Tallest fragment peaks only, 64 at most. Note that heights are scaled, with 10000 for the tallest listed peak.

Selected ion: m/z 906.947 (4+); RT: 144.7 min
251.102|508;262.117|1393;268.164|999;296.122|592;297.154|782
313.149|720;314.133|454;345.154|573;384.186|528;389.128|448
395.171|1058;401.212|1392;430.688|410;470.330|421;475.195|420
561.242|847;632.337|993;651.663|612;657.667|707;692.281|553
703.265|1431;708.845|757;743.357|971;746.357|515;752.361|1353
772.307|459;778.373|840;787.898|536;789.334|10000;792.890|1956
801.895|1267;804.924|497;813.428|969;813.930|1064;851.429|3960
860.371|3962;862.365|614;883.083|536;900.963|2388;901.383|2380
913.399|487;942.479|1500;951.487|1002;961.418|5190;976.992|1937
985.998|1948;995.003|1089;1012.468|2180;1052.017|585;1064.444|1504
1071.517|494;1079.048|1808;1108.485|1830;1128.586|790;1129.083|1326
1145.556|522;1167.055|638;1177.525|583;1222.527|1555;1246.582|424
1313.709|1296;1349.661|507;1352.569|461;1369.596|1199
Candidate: DYSAEHPLVPHGLSVVVTSPAVFNFTAPMC(+57.02)PER, probability 0.99
Elemental formula: C163H246N42O48S2; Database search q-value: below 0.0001; Organism: Sparus aurata; Observed mass: 3623.759 Da; Residues the ladder does not order: D1-H6, P10-H11, G12-L13, P20-A21, P31-R33
Assigned peaks:
y6+	789.334
y8+	961.418
y7+	860.371
b16++	851.429
b17++	900.963
b9+	1012.468
b15-H2O++	792.890
b19-H2O++	985.998
y9+	1108.485
b21++	1079.048
y10+	1222.527
y26+++	942.479
b6+	703.265
int FN	262.117
y3+	401.212
b14++	752.361
b22++ 13C	1129.083
b15++	801.895
y11+	1369.596
b19++	995.003
y6++	395.171
b18++	951.487
int PAV	268.164
b14-H2O++	743.357
y4+	561.242
b22++	1128.586
b13++	708.845
y5+	692.281
y3-NH3+	384.186
a2+	251.102
b8+	913.399
y11-NH3+	1352.569
y6-NH3+	772.307
int PMC(+57.02)	389.128
b11+	1246.582
y7++	430.688

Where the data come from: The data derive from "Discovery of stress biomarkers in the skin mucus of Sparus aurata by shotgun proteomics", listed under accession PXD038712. The sample is from Sparus aurata. The proteins underwent trypsin digestion. Instrument = Q Exactive.